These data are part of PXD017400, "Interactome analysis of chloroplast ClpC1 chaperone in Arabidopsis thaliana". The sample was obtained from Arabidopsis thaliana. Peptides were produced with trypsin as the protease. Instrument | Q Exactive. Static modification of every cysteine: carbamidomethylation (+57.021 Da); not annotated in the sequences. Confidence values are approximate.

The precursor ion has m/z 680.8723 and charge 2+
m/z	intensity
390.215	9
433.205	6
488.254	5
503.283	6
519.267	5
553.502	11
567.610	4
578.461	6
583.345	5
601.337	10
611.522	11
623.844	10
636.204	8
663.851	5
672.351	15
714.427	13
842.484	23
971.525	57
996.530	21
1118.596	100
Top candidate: NKFEQLLQQGR (0.99)
Modifications: none
Chemical formula: C59H97N19O18
Theoretical neutral mass: 1359.7259 Da
Share of listed intensity explained: 74%
Bond coverage: 7 of 10
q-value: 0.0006
Precursor neutral mass: 1359.730 Da
Assignments:
390.215 → b3+
488.254 → y4+
601.337 → y5+
623.844 → y10++
672.351 → p-NH3++
714.427 → y6+
842.484 → y7+
971.525 → y8+
1118.596 → y9+